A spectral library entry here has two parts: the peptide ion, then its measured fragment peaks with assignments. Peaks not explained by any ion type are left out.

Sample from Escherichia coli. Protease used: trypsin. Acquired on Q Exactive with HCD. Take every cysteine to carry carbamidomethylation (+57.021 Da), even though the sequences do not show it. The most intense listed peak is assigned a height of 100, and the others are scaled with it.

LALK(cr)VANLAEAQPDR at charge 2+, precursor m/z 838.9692
```
(157.133 10) a2
(175.119 55) y1
(185.129 25) b2
(268.202 14) K(cr)V-CO internal
(296.197 9) K(cr)V internal
(298.213 6) b3
(310.212 36) LK(cr) internal
(367.235 6) K(cr)VA internal
(370.172 5) y3-NH3
(381.249 33) ALK(cr) internal
(387.199 50) y3
(480.319 14) ALK(cr)V internal
(494.335 24) b4
(515.259 11) y4
(586.294 28) y5
(593.404 7) b5
(664.436 6) b6
(715.339 21) y6
(786.374 50) y7
(891.561 5) b8
(899.459 17) y8
(1013.501 35) y9
(1084.539 100) y10
(1166.577 5) y11-NH3
(1183.608 74) y11
(1379.731 16) y12
```
Confidence in the match: 0.99